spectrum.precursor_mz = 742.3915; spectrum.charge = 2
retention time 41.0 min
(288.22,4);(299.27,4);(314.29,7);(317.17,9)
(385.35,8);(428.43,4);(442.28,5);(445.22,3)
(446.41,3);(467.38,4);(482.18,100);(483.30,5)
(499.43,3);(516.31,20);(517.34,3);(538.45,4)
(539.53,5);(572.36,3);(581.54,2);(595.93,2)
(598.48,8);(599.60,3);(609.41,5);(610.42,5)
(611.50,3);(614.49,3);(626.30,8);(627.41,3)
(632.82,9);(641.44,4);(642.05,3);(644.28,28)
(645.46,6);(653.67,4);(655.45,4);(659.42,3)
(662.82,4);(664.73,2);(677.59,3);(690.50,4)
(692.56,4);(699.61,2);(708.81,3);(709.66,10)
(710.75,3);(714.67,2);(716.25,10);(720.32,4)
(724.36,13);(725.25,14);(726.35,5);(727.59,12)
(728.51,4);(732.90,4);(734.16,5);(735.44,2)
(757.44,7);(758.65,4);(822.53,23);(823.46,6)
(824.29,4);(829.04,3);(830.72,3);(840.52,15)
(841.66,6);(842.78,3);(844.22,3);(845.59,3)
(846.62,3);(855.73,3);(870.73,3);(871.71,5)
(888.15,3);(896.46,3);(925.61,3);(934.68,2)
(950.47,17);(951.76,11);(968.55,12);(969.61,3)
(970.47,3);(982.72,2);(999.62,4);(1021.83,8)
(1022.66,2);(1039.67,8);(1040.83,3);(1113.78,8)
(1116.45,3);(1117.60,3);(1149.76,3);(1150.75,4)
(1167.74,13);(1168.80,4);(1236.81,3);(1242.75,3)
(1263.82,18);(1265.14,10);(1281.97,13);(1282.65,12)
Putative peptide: EIKNELLQAQNPS
Estimated confidence: very high, 99%
Close rivals: none close
Chemical formula: C63H106N18O23
Theoretical neutral mass: 1482.7678 Da
Mass error: +0.4 ppm
Intensity explained: 37%
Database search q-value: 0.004
Protein: BAG family molecular chaperone regulator 5 (BAG5, Q9UL15)
Residues: 288-300
Peak annotations: y3 (317.17), y4 (445.22), y5 (516.31), y6 (644.28), y7 (757.44), y9 (999.62), b5 (614.49), b6 (727.59), b7 (840.52), b8 (968.55), b9 (1039.67), b10 (1167.74), b11 (1281.97), y6-H2O (626.30), b4-H2O (467.38), b7-H2O (822.53), b8-H2O (950.47), b10-H2O (1149.76), b10-NH3 (1150.75), b11-H2O (1263.82), y5 isotope (517.34), y6 isotope (645.46), b6 isotope (728.51), b7 isotope (841.66), b8 isotope (969.61), b9 isotope (1040.83), b10 isotope (1168.80)

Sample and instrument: Sample from Homo sapiens. The digesting enzyme was trypsin. MS/MS on LTQ Orbitrap Velos, fragmentation by CID. Fragment m/z values are accurate only to about 0.5.